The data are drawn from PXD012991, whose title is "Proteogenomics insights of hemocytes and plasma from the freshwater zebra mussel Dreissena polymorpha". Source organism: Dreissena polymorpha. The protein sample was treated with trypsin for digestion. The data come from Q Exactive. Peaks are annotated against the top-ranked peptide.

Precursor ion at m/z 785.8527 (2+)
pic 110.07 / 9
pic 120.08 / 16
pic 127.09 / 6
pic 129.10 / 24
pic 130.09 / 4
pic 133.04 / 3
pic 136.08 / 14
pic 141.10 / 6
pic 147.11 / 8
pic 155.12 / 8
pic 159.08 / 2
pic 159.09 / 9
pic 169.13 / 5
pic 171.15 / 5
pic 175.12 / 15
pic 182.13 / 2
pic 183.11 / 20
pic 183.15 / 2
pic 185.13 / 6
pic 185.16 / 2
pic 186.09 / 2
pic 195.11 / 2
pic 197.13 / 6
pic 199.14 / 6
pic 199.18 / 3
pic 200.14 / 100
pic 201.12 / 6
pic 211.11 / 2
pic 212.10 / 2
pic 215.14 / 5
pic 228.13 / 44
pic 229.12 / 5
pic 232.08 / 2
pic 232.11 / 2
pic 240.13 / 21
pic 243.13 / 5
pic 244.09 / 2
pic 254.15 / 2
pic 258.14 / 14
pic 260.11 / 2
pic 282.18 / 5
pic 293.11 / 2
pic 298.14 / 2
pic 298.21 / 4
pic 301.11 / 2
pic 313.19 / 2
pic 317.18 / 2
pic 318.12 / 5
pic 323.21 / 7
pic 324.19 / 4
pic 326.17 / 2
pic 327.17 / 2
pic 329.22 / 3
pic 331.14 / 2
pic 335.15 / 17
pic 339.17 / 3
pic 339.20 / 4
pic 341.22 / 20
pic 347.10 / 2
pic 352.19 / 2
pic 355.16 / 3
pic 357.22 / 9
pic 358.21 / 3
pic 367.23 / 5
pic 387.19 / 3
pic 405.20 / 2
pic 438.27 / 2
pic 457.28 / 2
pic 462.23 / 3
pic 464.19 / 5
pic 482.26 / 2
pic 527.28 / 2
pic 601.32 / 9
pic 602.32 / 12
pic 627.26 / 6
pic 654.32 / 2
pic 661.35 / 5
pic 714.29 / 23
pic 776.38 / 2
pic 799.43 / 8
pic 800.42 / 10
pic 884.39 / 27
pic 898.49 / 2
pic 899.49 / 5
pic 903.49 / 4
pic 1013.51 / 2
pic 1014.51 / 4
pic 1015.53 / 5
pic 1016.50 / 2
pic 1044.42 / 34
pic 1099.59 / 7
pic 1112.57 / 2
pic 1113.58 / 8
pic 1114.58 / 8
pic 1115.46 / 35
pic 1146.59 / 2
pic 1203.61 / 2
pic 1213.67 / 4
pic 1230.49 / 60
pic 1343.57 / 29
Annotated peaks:
y1 +R	175.12
y2 +C(+57.02)	335.15
y3 +E	464.19
y4 +Y	627.26
y5 +S	714.29
y7 +VA	884.39
y8 +C(+57.02)	1044.42
y9 +A	1115.46
y10 +D	1230.49
y11 +L	1343.57
b2 +NL	228.13
b3 +L	341.22
b5 +DA	527.28
y2-NH3	318.12
b2-NH3	211.11
b3-H2O	323.21
b3-NH3	324.19
a2	200.14
internal-LD-CO	201.12
internal-LD	229.12
internal-AC(+57.02)	232.08
internal-C(+57.02)V-CO	232.11
internal-C(+57.02)V	260.11
internal-YE	293.11
internal-AC(+57.02)V	331.14
internal-DAC(+57.02)	347.10
C(cam) immonium	133.04
Y immonium	136.08
Candidate: NLLDAC(+57.02)VASYEC(+57.02)R (prob. 99%)
PTMs: carbamidomethylation on C6 and carbamidomethylation on C12
Precursor mass error: -0.5 ppm
Explained intensity: 56%
Bonds covered: 10 of 12
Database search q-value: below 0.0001
Precursor neutral mass: 1569.691 Da
Residues whose order the peaks leave open: N1-L2, V7-A8
Probably mixed in: ASVVVVDVPTPVEEK/2 at m/z 784.43, with y1 147.11, b2 159.08, b3 258.14, b4 357.22, y3 405.20, y5 601.32, y8 898.49, y9 1013.51